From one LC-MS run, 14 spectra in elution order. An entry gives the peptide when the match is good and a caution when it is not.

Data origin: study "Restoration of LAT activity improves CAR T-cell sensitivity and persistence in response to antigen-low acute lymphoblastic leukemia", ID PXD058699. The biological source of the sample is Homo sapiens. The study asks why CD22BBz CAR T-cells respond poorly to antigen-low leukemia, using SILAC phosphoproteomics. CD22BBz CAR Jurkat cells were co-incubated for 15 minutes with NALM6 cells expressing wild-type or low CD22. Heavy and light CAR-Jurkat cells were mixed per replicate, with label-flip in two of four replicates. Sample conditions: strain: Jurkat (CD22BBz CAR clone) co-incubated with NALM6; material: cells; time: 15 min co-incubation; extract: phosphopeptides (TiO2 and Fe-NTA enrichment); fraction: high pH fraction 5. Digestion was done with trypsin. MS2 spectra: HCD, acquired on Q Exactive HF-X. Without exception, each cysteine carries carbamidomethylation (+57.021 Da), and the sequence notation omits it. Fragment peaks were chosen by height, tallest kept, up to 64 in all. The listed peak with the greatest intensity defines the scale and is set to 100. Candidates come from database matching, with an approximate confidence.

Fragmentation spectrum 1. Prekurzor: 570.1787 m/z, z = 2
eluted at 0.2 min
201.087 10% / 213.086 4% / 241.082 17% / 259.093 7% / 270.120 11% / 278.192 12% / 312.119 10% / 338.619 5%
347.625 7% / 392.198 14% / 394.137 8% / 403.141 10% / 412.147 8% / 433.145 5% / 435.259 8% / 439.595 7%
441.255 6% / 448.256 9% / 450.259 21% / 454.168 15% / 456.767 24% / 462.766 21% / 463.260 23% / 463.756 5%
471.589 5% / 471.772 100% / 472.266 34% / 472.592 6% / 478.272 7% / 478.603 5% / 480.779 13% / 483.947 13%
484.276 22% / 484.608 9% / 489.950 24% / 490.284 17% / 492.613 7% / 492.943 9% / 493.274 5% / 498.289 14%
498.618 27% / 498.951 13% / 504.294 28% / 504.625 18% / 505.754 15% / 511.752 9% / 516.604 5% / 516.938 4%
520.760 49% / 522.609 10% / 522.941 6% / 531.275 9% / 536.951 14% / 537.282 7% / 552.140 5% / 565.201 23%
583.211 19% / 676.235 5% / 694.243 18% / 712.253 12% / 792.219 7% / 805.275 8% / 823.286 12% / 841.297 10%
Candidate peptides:
* EAEEES(+79.97)DHN, good, 90%
Modifications: phosphorylation on S6 | Calculated mass: 1138.3452 Da | Matched intensity: 11%
Marked peaks: 201.087 b2; 270.120 y2; 312.119 b3-H2O; 454.168 y4-H3PO4; 552.140 y4; 583.211 y5-H3PO4; 712.253 y6-H3PO4; 792.219 y6-H2O; 841.297 y7-H3PO4

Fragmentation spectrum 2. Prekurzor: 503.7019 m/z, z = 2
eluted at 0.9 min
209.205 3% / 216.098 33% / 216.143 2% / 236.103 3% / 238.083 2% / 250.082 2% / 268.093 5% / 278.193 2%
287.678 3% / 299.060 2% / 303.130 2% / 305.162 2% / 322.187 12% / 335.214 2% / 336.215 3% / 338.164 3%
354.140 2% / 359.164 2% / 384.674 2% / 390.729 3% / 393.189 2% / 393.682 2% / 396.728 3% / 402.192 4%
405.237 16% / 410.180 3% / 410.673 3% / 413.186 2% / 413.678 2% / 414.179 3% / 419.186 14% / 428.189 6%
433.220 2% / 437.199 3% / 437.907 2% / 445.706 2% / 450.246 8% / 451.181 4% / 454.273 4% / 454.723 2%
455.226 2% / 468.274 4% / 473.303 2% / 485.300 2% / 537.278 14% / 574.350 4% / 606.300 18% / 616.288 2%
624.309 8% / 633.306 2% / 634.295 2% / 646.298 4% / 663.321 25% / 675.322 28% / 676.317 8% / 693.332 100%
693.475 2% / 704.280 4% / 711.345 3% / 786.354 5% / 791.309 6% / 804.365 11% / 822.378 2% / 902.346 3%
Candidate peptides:
* SQSS(+79.97)SQFR, good, 90%
* SQS(+79.97)SSQFR, speculative, 10%
Modifications: phosphorylation on S4 | Calculated mass: 1005.3917 Da | Matched intensity: 48%
Marked peaks (best match): 216.098 b2; 303.130 b3; 305.162 y2-NH3; 322.187 y2; 433.220 y3-NH3; 450.246 y3; 451.181 y7-H2O++; 537.278 y4; 606.300 y5-H3PO4; 693.332 y6-H3PO4; 704.280 y5; 791.309 y6; 902.346 y7-NH3

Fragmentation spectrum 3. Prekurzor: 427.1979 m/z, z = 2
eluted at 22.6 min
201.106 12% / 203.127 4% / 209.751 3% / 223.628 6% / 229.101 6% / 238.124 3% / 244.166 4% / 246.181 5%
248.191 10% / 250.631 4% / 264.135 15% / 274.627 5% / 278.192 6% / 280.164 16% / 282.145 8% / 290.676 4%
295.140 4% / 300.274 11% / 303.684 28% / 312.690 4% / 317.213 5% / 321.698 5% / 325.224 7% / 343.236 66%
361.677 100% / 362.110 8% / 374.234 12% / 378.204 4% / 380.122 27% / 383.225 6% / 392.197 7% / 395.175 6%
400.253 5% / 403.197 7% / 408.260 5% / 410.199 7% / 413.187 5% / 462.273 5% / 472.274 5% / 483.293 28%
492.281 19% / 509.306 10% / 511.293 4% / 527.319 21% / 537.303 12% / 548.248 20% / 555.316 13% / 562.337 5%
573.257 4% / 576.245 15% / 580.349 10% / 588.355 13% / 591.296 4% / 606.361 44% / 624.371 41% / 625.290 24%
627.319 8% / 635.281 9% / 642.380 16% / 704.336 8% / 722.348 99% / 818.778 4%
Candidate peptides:
* MPTT(+79.97)PVK, tentative, 50%
* MPT(+79.97)TPVK, tentative, 45%
Marked peaks (best match): 201.106 a2; 229.101 b2; 246.181 y2; 312.690 y6-H3PO4++; 325.224 y3-H2O; 343.236 y3; 361.677 y6++; 362.110 int(PTT(+79.97)-H2O); 380.122 int(PTT(+79.97)); 413.187 b4-H3PO4; 527.319 y5-H3PO4; 576.245 int(PTT(+79.97)PV); 624.371 y6-H3PO4; 625.290 y5; 704.336 y6-H2O; 722.348 y6

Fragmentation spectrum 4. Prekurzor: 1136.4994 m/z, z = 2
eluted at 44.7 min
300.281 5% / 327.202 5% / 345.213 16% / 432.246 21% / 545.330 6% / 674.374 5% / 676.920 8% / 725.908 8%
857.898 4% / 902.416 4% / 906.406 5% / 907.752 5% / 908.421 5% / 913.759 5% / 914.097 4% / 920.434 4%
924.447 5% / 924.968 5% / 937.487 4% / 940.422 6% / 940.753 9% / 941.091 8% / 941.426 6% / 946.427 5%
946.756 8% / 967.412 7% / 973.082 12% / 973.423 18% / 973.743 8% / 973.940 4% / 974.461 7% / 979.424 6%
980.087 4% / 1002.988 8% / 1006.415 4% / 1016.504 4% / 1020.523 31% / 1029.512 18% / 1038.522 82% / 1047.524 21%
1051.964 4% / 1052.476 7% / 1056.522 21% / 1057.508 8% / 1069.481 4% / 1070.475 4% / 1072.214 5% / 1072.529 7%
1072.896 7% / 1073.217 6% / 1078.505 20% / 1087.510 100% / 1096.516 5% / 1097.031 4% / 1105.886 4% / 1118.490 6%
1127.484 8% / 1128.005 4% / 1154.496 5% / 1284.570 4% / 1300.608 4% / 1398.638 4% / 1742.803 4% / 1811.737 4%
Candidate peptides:
* VEHGSGLTRT(+79.97)PS(+79.97)SEEISPTK, tentative, 55%
* VEHGSGLTRT(+79.97)PSS(+79.97)EEISPTK, speculative, 20%
* VEHGS(+79.97)GLTRTPS(+79.97)SEEISPTK, speculative, 5%
Marked peaks (best match): 327.202 y3-H2O; 345.213 y3; 432.246 y4; 545.330 y5; 674.374 y6; 937.487 b9; 1020.523 b10-H3PO4; 1056.522 y10-H3PO4; 1087.510 precursor-H3PO4++; 1118.490 b10; 1127.484 precursor-H2O++; 1154.496 y10; 1284.570 b12-H3PO4

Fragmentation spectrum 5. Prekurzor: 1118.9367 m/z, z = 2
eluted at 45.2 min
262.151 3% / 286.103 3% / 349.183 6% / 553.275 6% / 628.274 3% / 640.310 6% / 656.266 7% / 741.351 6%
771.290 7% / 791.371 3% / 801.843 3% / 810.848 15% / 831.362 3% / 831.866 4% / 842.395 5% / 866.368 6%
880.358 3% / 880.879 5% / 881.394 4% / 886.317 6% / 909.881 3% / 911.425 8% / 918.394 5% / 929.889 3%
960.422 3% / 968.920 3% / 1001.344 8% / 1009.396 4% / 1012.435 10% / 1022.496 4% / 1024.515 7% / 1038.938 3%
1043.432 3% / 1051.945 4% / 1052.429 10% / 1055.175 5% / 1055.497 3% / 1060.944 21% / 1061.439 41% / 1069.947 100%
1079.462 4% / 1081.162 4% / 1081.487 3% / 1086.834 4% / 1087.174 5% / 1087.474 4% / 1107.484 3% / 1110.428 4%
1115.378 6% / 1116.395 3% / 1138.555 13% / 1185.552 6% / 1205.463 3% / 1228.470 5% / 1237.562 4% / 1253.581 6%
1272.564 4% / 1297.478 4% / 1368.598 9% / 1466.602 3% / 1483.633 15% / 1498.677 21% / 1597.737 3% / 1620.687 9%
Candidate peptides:
* DSTSQHDDDNIS(+79.97)TTSGFSSR, good, 95%
Modifications: phosphorylation on S12 | Calculated mass: 2235.8553 Da | Matched intensity: 69%
Marked peaks: 262.151 y2; 286.103 b3-H2O; 349.183 y3; 553.275 y5; 640.310 y6; 656.266 b6; 741.351 y7; 771.290 b7; 810.848 y15-H3PO4++; 842.395 y8; 886.317 b8; 911.425 y9-H3PO4; 918.394 y17-H3PO4++; 968.920 y18-H3PO4++; 1001.344 b9; 1009.396 y9; 1012.435 y19-H3PO4++; 1024.515 y10-H3PO4; 1052.429 y19-H2O++; 1061.439 y19++; 1069.947 precursor-H3PO4++; 1110.428 precursor-NH3++; 1115.378 b10; 1138.555 y11-H3PO4; 1228.470 b11; 1253.581 y12-H3PO4; 1297.478 b12-H3PO4; 1368.598 y13-H3PO4; 1466.602 y13; 1483.633 y14-H3PO4; 1620.687 y15-H3PO4

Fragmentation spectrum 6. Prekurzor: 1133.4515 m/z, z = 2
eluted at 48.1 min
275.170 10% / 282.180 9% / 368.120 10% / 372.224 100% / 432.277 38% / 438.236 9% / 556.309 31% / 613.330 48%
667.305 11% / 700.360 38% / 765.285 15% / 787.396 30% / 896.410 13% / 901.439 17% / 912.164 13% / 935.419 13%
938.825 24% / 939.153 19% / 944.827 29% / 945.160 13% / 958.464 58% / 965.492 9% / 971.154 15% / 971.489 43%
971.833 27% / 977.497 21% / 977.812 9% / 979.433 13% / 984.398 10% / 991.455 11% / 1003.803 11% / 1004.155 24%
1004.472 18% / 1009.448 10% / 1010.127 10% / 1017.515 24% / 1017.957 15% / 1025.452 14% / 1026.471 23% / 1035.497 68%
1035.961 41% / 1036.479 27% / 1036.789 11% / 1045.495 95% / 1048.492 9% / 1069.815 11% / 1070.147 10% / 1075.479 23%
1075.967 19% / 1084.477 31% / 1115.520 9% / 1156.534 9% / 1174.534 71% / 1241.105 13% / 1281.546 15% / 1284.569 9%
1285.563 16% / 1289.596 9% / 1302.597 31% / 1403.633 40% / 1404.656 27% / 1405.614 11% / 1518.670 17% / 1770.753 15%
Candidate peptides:
* LSVS(+79.97)S(+79.97)NDTQESGNSSGPSPGAK, tentative, 60%
* LS(+79.97)VS(+79.97)SNDTQESGNSSGPSPGAK, speculative, 25%
* LS(+79.97)VSS(+79.97)NDTQESGNSSGPSPGAK, speculative, 15%
Marked peaks (best match): 275.170 y3; 282.180 b3-H2O; 372.224 y4; 556.309 y6; 613.330 y7; 700.360 y8; 765.285 b7-H3PO4; 787.396 y9; 901.439 y10; 958.464 y11; 984.398 y20-H3PO4++; 1045.495 y12; 1156.534 y13-H2O; 1174.534 y13; 1284.569 y14-H2O; 1285.563 y14-NH3; 1302.597 y14; 1403.633 y15; 1518.670 y16

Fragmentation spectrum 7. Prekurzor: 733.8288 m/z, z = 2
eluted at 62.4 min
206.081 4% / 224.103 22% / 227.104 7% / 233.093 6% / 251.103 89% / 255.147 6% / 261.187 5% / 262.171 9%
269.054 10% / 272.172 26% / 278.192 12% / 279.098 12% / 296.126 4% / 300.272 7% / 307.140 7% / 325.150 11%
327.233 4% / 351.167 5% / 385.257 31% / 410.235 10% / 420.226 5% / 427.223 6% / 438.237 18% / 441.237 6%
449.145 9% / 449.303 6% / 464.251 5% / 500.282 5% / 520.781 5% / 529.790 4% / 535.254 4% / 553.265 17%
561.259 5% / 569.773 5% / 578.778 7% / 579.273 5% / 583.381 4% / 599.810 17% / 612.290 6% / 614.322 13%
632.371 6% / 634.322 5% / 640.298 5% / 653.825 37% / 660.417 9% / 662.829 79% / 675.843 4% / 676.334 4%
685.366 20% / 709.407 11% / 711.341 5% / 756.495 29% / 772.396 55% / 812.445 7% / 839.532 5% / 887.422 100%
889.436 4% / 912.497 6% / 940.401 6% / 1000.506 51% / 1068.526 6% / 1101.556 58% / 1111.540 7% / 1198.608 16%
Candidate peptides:
* TS(+79.97)PTLDSANDLPR, good, 95%
Modifications: phosphorylation on S2 | Calculated mass: 1465.6450 Da | Matched intensity: 43%
Marked peaks: 255.147 y2-NH3; 269.054 b2; 272.172 y2; 385.257 y3; 449.145 b4-H2O; 500.282 y4; 599.810 y11++; 614.322 y5; 634.322 y12-H3PO4++; 685.366 y6; 772.396 y7; 887.422 y8; 1000.506 y9; 1101.556 y10; 1198.608 y11

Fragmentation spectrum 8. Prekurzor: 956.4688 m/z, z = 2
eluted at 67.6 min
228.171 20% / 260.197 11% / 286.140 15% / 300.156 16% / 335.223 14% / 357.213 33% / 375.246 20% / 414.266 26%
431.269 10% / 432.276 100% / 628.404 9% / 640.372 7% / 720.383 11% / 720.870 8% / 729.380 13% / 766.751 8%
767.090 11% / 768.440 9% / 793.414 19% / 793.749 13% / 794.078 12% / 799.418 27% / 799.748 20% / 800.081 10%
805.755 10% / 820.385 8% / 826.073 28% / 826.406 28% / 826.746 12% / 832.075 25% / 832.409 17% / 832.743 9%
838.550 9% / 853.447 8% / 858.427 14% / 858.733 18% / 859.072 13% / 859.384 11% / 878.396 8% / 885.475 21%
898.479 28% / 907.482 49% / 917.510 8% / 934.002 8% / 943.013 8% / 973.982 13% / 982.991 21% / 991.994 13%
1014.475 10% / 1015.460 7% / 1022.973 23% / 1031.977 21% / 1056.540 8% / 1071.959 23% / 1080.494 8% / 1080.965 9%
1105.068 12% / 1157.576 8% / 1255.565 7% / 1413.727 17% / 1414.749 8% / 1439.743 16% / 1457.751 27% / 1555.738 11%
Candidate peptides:
* VKEPSVQEATSTS(+79.97)DILK, speculative, 35%
* VKEPSVQEATS(+79.97)TSDILK, speculative, 30%
* VKEPSVQEATST(+79.97)SDILK, speculative, 15%
* VKEPSVQEAT(+79.97)STSDILK, speculative, 10%
Marked peaks (best match): 228.171 b2; 260.197 y2; 357.213 b3; 640.372 b6; 729.380 y14-H3PO4++; 768.440 b7; 907.482 precursor-H3PO4++; 917.510 y9-H3PO4; 1015.460 y9; 1255.565 y11-NH3; 1457.751 y14-H3PO4; 1555.738 y14

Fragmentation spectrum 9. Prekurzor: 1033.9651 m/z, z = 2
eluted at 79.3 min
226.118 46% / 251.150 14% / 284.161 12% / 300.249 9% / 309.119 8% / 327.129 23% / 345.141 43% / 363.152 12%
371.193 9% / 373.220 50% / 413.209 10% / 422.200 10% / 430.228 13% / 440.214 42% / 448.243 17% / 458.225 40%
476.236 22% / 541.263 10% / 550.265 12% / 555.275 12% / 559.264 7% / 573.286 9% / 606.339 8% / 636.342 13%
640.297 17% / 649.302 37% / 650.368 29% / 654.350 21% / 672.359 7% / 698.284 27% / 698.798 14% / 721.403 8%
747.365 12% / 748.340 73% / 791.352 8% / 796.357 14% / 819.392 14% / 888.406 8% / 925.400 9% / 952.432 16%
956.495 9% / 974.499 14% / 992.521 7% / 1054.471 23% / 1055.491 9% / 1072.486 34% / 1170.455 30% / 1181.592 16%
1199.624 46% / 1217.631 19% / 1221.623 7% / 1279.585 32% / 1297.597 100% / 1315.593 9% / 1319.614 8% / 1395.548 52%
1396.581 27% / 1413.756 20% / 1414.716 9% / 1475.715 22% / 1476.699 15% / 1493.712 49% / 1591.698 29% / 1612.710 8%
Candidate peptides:
* SSSTLPVPQPSS(+79.97)APPT(+79.97)PTR, good, 90%
* SSSTLPVPQPS(+79.97)SAPPT(+79.97)PTR, speculative, 5%
Modifications: phosphorylation on S12 and phosphorylation on T16 | Calculated mass: 2065.9123 Da | Matched intensity: 60%
Marked peaks (best match): 226.118 int(PQ); 345.141 b4-H2O; 363.152 b4; 373.220 y3; 448.243 a5; 458.225 b5-H2O; 476.236 b5; 555.275 b6-H2O; 573.286 b6; 649.302 y12-H3PO4++; 650.368 y6-H3PO4; 654.350 b7-H2O; 672.359 b7; 698.284 y12++; 721.403 y7-H3PO4; 747.365 y14-H3PO4++; 748.340 y6; 796.357 y14++; 819.392 y7; 888.406 y8-H3PO4; 1072.486 y10-H3PO4; 1170.455 y10; 1221.623 b13-H3PO4; 1297.597 y12-H3PO4; 1319.614 b13; 1395.548 y12; 1493.712 y14-H3PO4; 1591.698 y14

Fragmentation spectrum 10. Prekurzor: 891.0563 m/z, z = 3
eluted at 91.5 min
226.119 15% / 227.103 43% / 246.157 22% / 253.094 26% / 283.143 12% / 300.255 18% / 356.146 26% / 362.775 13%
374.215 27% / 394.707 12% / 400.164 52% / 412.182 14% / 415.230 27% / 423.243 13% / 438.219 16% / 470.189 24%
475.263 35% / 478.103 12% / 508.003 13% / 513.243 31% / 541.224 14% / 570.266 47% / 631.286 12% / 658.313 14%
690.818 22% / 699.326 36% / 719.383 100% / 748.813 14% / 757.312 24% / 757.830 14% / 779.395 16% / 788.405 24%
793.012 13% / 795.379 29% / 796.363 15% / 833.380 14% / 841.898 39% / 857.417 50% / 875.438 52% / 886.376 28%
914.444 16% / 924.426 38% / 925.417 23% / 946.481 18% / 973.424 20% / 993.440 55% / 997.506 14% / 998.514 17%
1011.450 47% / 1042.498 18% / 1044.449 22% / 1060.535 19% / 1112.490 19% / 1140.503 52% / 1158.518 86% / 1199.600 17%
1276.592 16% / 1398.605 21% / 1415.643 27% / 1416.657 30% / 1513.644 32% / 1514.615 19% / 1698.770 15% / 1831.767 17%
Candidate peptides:
* DHFLGPQESFPEENASS(+79.97)PFTQAR, firm, 99%
Modifications: phosphorylation on S17 | Calculated mass: 2670.1388 Da | Matched intensity: 67%
Marked peaks: 226.119 int(PQ); 227.103 int(PE); 246.157 y2; 253.094 b2; 356.146 int(PEE); 374.215 y3; 394.707 y7-H3PO4++; 400.164 b3; 412.182 int(GPQE); 438.219 y8-H3PO4++; 470.189 int(PEEN); 475.263 y4; 513.243 b4; 541.224 int(PEENA); 570.266 b5; 719.383 y6; 748.813 b13-NH3++; 757.312 y13++; 788.405 y7-H3PO4; 795.379 b7; 875.438 y8-H3PO4; 886.376 y7; 924.426 b8; 946.481 y9-H3PO4; 973.424 y8; 993.440 b9-H2O; 1011.450 b9; 1044.449 y9; 1060.535 y10-H3PO4; 1140.503 b10-H2O; 1158.518 b10; 1415.643 y13-H3PO4; 1416.657 y13-H3PO4 iso1; 1513.644 b13; 1698.770 b15

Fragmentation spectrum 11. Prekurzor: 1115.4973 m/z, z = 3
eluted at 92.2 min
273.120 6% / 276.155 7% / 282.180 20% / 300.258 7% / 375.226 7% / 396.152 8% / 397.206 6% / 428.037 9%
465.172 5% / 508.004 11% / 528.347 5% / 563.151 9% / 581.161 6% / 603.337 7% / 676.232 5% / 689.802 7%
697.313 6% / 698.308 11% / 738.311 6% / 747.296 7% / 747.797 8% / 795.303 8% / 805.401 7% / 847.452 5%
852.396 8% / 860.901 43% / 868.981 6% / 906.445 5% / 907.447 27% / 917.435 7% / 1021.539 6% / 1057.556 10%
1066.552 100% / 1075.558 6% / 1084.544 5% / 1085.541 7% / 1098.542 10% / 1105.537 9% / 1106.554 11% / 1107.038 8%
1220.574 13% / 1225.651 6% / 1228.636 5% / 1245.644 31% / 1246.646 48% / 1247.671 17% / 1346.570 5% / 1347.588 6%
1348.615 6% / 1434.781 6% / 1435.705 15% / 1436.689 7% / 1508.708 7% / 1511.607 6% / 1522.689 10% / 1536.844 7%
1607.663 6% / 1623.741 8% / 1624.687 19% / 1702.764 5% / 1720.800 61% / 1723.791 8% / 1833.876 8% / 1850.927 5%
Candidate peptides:
* SGAGSS(+79.97)PETKEQNSALPTSSQDEELMEVVEK, tentative, 60%
* SGAGS(+79.97)SPETKEQNSALPTSSQDEELMEVVEK, speculative, 15%
* SGAGSSPETKEQNS(+79.97)ALPTSSQDEELMEVVEK, speculative, 5%
Marked peaks (best match): 273.120 b4; 276.155 y2; 282.180 int(ALP); 375.226 y3; 603.337 y5; 747.296 b15-H2O++; 747.797 b15-NH3++; 847.452 y7; 852.396 y15-NH3++; 860.901 y15++; 917.435 y16++; 1105.537 y9; 1220.574 y10; 1348.615 y11; 1511.607 b15; 1522.689 y13; 1607.663 b16-NH3; 1623.741 y14; 1624.687 b16; 1702.764 y15-H2O; 1720.800 y15; 1833.876 y16

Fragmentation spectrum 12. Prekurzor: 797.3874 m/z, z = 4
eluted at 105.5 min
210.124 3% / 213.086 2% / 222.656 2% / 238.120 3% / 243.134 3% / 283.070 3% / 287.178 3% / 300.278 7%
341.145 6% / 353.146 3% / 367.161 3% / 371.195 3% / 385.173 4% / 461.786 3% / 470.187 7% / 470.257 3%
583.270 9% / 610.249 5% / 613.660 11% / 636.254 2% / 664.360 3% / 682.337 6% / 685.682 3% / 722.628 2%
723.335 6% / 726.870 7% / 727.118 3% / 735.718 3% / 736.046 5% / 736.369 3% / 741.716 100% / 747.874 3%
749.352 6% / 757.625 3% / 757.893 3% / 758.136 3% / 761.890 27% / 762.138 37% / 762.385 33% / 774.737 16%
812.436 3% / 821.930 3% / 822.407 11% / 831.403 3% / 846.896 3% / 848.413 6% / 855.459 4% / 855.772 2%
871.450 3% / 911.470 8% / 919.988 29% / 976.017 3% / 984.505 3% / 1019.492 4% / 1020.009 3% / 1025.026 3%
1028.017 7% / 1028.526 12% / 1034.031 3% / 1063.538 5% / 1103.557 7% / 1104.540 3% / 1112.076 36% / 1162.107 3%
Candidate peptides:
* TT(+79.97)PDQELVPASEPVWERPWSVEEIRR, fair, 80%
* T(+79.97)TPDQELVPASEPVWERPWSVEEIRR, speculative, 20%
Marked peaks (best match): 213.086 int(PD); 222.656 y3++; 243.134 int(EL); 283.070 b2; 287.178 y4++; 341.145 int(PDQ); 371.195 int(QEL); 385.173 int(PASE); 470.187 int(PDQE); 583.270 int(PDQEL); 613.660 y14+++; 664.360 y10++; 682.337 int(PDQELV); 685.682 y16+++; 726.870 y24++++; 727.118 y24++++ iso1; 741.716 y18+++; 774.737 y19+++; 812.436 y20+++; 821.930 y12++; 855.459 y21+++; 871.450 y13++; 911.470 y14-NH3++; 919.988 y14++; 984.505 y15++; 1019.492 y16-NH3++; 1028.017 y16++; 1028.526 y16++ iso1; 1063.538 y17++; 1103.557 y18-NH3++; 1112.076 y18++

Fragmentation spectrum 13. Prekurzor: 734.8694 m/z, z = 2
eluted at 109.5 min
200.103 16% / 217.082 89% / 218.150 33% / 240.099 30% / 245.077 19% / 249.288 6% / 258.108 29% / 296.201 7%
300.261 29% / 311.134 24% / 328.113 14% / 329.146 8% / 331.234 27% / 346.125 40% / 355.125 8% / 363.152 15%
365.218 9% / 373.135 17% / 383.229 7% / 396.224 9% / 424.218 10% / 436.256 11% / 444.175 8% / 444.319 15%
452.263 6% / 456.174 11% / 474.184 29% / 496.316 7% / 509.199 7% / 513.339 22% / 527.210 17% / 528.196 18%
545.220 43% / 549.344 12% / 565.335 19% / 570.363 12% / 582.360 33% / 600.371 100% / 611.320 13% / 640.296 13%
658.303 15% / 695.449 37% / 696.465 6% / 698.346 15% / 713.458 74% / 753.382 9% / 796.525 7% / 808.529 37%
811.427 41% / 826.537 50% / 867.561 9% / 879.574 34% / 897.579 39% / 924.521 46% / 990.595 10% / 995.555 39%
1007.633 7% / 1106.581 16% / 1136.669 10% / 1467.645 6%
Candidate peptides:
* TDEQALLSS(+79.97)ILAK, good, 95%
Modifications: phosphorylation on S9 | Calculated mass: 1467.7222 Da | Matched intensity: 73%
Marked peaks: 200.103 int(QA); 217.082 b2; 218.150 y2; 240.099 int(EQ-H2O); 245.077 int(DE); 258.108 int(EQ); 311.134 int(EQA-H2O); 328.113 b3-H2O; 329.146 int(EQA); 331.234 y3; 346.125 b3; 355.125 int(DEQ-H2O); 373.135 int(DEQ); 444.175 int(DEQA); 444.319 y4; 456.174 b4-H2O; 474.184 b4; 513.339 y5-H3PO4; 527.210 b5-H2O; 528.196 b5-NH3; 545.220 b5; 600.371 y6-H3PO4; 611.320 y5; 640.296 b6-H2O; 658.303 b6; 698.346 y6; 713.458 y7-H3PO4; 753.382 b7-H2O; 811.427 y7; 826.537 y8-H3PO4; 897.579 y9-H3PO4; 924.521 y8; 995.555 y9; 1106.581 y10-NH3

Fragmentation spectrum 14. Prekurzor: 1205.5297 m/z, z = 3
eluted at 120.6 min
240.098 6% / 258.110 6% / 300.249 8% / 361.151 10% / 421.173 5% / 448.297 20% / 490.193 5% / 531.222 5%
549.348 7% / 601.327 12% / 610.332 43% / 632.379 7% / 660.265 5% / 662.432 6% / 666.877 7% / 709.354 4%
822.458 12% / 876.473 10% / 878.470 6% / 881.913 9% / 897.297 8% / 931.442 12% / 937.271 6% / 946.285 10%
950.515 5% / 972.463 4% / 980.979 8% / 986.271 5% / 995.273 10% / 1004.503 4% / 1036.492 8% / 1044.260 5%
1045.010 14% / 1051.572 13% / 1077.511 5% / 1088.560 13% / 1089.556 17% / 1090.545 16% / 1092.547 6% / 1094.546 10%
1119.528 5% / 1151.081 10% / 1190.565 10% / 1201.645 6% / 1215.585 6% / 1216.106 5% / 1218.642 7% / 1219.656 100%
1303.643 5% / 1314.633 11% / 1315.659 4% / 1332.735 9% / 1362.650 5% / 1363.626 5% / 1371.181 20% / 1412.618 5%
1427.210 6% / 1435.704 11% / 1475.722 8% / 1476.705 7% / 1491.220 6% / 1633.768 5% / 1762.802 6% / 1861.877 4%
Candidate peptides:
* S(+79.97)TSYQELS(+79.97)EELVQVVENSELADEQDKETVR, tentative, 45%
* STS(+79.97)YQELS(+79.97)EELVQVVENSELADEQDKETVR, speculative, 35%
* ST(+79.97)SYQELS(+79.97)EELVQVVENSELADEQDKETVR, speculative, 20%
Marked peaks (best match): 258.110 b3-H3PO4; 421.173 b4-H3PO4; 632.379 y5; 881.913 y15++; 931.442 y16++; 972.463 y17-NH3++; 980.979 y17++; 1004.503 y8; 1036.492 y18-NH3++; 1045.010 y18++; 1094.546 y19++; 1119.528 y9; 1151.081 y20++; 1190.565 y10; 1303.643 y11; 1314.633 y23-H3PO4++; 1363.626 y23++; 1371.181 y24-H3PO4++; 1435.704 y25-H3PO4++; 1633.768 y14; 1762.802 y15; 1861.877 y16